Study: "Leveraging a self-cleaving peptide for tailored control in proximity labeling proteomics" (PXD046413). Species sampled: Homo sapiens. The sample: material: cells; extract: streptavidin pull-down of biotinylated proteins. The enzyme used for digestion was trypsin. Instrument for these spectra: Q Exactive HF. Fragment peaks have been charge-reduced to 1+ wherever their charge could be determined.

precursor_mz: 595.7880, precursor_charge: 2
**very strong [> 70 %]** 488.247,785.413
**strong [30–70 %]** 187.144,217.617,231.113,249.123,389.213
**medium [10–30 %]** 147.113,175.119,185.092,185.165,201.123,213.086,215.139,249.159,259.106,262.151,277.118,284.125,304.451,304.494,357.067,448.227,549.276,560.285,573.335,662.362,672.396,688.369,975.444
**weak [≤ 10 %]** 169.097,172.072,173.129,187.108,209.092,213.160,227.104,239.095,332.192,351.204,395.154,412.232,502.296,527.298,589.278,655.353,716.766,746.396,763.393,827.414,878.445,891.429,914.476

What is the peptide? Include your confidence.
1. EFEPDAIGGGAK, probability 99%

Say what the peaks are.
ion	m/z
y1	147.113
int GGG	172.072
y2-NH3	201.123
a2	249.123
b2-H2O	259.106
b2	277.118
int PDA	284.125
y4	332.192
y5	389.213
y6	502.296
y7	573.335
y9	785.413

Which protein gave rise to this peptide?
Sec1 family domain-containing protein 2 (SCFD2, Q8WU76), residues 58 to 69.

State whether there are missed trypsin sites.
No.